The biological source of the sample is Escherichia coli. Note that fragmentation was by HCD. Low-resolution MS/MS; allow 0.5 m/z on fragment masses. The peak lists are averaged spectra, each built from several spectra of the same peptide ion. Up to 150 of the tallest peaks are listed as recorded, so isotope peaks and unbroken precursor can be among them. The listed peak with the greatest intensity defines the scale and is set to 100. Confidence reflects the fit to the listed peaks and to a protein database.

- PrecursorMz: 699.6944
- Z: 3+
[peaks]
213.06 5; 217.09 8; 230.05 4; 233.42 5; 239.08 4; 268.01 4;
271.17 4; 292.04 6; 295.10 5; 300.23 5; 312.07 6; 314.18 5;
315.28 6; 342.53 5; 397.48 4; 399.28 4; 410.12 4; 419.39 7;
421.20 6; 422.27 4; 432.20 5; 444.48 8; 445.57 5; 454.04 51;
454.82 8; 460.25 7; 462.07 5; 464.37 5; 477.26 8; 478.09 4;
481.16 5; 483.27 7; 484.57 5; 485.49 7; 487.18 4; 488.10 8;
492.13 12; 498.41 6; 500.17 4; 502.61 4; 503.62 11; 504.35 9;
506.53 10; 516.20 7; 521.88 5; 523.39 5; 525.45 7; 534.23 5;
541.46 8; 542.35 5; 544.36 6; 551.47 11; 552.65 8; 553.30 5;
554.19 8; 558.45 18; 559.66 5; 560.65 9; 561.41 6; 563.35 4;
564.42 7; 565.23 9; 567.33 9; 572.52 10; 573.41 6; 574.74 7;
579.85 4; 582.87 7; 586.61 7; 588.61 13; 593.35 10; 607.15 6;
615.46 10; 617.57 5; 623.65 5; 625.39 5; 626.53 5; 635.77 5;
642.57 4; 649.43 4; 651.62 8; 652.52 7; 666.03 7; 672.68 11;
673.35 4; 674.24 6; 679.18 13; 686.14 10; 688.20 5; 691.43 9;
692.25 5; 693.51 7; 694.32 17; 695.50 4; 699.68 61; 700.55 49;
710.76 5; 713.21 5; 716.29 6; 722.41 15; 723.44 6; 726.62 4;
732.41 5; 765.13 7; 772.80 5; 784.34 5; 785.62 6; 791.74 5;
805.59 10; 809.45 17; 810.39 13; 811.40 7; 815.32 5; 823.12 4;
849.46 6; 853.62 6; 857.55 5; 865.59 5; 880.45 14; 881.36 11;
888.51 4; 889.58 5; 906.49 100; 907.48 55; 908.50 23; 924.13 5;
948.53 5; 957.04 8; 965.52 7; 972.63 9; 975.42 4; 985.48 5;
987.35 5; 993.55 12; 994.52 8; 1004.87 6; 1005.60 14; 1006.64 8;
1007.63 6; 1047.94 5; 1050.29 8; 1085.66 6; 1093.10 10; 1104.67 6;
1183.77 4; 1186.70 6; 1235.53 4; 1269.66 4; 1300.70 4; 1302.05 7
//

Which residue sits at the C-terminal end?
Arginine (R)

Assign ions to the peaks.
564.42 (y4); 722.41 (y6); 809.45 (y7); 906.49 (y8); 454.04 (y8++); 1005.60 (y9); 1104.67 (y10); 460.25 (b5); 880.45 (b9); 993.55 (b10); 399.28 (y3-H2O); 723.44 (y6 isotope); 907.48 (y8 isotope); 994.52 (b10 isotope); 1006.64 (y9 isotope)

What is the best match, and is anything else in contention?
LMAGSTGFDLVVPSASFLER - 0.99

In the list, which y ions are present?
y4, y6, y7, y8, y9 and y10.